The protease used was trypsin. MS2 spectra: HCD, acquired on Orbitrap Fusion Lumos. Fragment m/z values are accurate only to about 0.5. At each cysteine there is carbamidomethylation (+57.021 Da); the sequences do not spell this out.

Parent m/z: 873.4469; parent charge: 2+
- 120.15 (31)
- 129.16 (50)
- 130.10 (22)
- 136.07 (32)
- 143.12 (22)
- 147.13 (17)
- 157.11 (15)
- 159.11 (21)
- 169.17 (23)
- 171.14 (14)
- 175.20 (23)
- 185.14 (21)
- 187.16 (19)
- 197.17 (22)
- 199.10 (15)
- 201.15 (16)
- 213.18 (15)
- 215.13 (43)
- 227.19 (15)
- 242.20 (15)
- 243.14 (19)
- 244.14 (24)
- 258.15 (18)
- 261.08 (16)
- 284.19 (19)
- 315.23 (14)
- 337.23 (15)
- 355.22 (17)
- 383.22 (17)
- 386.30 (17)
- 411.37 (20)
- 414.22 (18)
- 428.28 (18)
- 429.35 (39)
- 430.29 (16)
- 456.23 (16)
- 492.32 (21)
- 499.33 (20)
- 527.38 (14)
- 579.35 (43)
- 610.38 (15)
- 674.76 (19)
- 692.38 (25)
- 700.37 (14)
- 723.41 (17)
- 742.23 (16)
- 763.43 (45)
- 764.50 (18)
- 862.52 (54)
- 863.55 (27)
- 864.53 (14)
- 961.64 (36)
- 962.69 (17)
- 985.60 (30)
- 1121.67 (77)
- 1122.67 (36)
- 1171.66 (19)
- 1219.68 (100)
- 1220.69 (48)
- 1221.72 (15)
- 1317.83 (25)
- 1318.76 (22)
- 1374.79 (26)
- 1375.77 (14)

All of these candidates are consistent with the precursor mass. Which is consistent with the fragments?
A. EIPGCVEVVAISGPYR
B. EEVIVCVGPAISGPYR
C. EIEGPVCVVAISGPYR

Answer: C
Matched ions (b and y): 8 for A, 6 for B and 14 for C.

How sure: near certain
Labelled peaks: [(1121.67, "y_10"), (862.52, "y_8"), (1220.69, "y_11"), (763.43, "y_7"), (579.35, "y_5"), (215.13, "a_2"), (429.35, "b_4"), (1122.67, "y_10 isotope"), (961.64, "y_9"), (136.07, "immonium Y"), (863.55, "y_8 isotope"), (1374.79, "y_13"), (692.38, "y_6"), (1317.83, "y_12"), (175.20, "y_1"), (1318.76, "y_12 isotope"), (492.32, "y_4"), (243.14, "b_2"), (764.50, "y_7 isotope"), (962.69, "y_9 isotope"), (430.29, "b_4 isotope"), (1221.72, "y_11 isotope"), (157.11, "y_1-H2O"), (1375.77, "y_13 isotope")]